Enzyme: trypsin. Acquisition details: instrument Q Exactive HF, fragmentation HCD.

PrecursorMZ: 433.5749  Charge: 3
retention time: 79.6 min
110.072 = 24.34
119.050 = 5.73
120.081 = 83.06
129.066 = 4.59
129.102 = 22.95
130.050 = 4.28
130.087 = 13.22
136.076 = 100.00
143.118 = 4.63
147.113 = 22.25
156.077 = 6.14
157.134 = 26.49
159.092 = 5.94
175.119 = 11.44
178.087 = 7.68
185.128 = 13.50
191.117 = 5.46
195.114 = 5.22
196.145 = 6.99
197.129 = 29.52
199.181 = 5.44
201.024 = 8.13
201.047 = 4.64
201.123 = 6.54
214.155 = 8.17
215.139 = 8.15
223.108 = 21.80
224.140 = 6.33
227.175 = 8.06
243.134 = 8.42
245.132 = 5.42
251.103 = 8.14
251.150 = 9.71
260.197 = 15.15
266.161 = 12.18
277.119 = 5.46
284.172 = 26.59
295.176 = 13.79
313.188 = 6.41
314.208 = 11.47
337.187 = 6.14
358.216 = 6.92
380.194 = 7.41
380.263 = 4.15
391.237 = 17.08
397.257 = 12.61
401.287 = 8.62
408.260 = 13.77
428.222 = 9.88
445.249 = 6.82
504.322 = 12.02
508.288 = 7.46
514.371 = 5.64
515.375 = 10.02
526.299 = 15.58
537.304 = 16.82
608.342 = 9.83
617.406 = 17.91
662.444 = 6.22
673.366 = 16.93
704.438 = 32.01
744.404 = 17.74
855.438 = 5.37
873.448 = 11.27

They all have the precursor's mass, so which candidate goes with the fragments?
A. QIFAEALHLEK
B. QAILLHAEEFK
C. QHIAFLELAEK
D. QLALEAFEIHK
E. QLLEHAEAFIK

D
How many b and y ions does each candidate match? 2 for A, 3 for B, 1 for C, 9 for D and 2 for E.

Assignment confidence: 0.99
Peak labels: [(110.072, "imm(H)"), (120.081, "imm(F)"), (129.102, "y1-18"), (130.087, "y1-17"), (147.113, "y1"), (214.155, "a2"), (224.140, "b2-18"), (266.161, "y2-18"), (284.172, "y2"), (295.176, "b3-18"), (313.188, "b3"), (337.187, "y5^2"), (380.194, "internal-EIH"), (397.257, "y3"), (408.260, "b4-18"), (428.222, "y7-18^2"), (508.288, "y4-18"), (526.299, "y4"), (537.304, "b5-18"), (608.342, "b6-18"), (673.366, "y5"), (744.404, "y6"), (855.438, "y7-18"), (873.448, "y7")]